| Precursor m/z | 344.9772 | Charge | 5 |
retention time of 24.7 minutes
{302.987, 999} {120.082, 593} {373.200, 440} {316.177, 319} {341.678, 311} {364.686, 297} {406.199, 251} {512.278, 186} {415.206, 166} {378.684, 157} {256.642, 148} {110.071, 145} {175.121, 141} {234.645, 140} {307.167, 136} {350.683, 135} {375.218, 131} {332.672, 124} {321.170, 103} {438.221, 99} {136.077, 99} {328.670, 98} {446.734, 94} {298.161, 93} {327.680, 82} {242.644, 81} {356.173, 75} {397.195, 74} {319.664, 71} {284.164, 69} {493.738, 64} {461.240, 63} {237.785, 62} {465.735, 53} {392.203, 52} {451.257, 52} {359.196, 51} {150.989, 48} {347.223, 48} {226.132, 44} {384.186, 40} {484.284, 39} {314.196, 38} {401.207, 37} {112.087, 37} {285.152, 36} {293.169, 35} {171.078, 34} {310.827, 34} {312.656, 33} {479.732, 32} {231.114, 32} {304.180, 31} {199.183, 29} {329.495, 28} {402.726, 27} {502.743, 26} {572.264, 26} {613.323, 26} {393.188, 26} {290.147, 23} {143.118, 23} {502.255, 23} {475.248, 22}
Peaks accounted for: 175.121: y1 +R, 234.645: y3 2+ +HR, 316.177: y4 2+ +Y, 373.200: y5 2+ +N, 446.734: y6 2+ +F, 298.161: y6 3+, 304.180: b2 +RF, 375.218: b3 +A, 512.278: b4 +H, 256.642: b4 2+, 613.323: b5 +T, 307.167: b5 2+, 350.683: b6 2+ +S, 415.206: b7 2+ +E, 314.196: y2-NH3, 451.257: y3-NH3, 226.132: y3-NH3 2+, 364.686: y5-NH3 2+, 438.221: y6-NH3 2+, 502.255: y7-H2O 2+, 502.743: y7-NH3 2+, 341.678: b6-H2O 2+, 406.199: b7-H2O 2+, 479.732: b8-H2O 2+, 347.223: a3, 484.284: a4, 356.173: internal-FAH, 110.071: imm(H), 112.087: imm(R-NH3), 120.082: imm(F), 136.077: imm(Y)
Rank 1: RFAHTSEFNYHRR, 99%
Mods: none
Elemental formula: C76H109N27O20
Monoisotopic mass: 1719.8342 Da
Mass error: +8.9 ppm
Protein match: Zinc finger and BTB domain-containing protein 39 (ZBTB39, O15060)
Position in protein: 613-625
Measured neutral mass: 1719.850 Da
Stretches of unproven order: R1-F2, H11-R12

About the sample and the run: This one is from Homo sapiens. Proteolysis: trypsin. The fragmentation method was HCD.